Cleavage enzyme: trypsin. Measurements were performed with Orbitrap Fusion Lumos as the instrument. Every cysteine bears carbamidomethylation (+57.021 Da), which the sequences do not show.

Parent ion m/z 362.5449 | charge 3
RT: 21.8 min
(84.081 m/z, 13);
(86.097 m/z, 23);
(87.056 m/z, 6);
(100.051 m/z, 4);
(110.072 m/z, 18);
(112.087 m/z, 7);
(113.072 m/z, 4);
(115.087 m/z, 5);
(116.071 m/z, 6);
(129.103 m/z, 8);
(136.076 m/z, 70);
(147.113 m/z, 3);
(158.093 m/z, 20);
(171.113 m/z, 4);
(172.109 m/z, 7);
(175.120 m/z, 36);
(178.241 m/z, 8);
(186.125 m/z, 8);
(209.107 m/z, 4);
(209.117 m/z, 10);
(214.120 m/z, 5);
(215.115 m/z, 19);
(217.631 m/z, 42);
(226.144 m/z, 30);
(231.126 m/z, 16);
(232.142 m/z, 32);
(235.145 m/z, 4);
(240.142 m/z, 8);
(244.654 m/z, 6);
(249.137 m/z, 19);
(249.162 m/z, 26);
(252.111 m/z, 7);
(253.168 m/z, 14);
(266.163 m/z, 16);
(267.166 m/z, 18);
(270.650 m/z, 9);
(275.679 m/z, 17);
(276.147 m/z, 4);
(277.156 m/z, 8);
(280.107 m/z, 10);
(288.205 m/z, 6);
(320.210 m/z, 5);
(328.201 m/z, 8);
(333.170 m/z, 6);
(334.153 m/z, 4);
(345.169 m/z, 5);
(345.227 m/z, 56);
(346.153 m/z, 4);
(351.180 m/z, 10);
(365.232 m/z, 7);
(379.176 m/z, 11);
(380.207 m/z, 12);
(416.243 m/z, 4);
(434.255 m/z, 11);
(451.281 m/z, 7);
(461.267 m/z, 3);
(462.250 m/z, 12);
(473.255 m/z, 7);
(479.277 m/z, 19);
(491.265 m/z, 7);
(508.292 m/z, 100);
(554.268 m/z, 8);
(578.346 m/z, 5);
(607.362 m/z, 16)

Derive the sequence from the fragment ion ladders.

The precursor at m/z 362.5449 with charge 3+ has a neutral mass of 1084.613 Da.

y series | from C-terminus | start H2O + H+ (19.018):
y1 175.120: +156.102 = R
y2 232.142: +57.022 = G
y3 345.227: +113.085 = L/I
y4 508.292: +163.065 = Y
y5 607.362: +99.070 = V
Spacing between the final y ion and MH+: 478.26 = residues not identified by this step

b series (read from the N-terminus; start 1.007, a proton):
b2 266.163: +265.156 = tentatively H + K, order unknown
b3 380.207: +114.044 = N
b4 479.277: +99.070 = V
b5 578.346: +99.069 = V

What the steps support is <gap 265.156>NVVYLGR; they leave the rest open. Each L may be isoleucine.

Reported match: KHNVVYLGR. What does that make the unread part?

265.156: KH, 265.154 by calculation
Peptide mass: 1084.614 Da (calculated).

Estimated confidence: almost certain
Assignments: 84.081 = imm(K-NH3), 86.097 = imm(L/I), 87.056 = imm(N), 110.072 = imm(H), 112.087 = imm(R-NH3), 136.076 = imm(Y), 158.093 = y1-NH3, 171.113 = LG internal, 175.120 = y1, 186.125 = NV-CO internal, 214.120 = NV internal, 215.115 = y2-NH3, 232.142 = y2, 240.142 = b4++, 249.137 = b2-NH3, 249.162 = YL-CO internal, 252.111 = HN internal, 266.163 = b2, 277.156 = YL internal, 328.201 = y3-NH3, 345.227 = y3, 351.180 = HNV internal, 380.207 = b3, 451.281 = a4, 461.267 = b4-H2O, 462.250 = b4-NH3, 479.277 = b4, 491.265 = y4-NH3, 508.292 = y4, 578.346 = b5, 607.362 = y5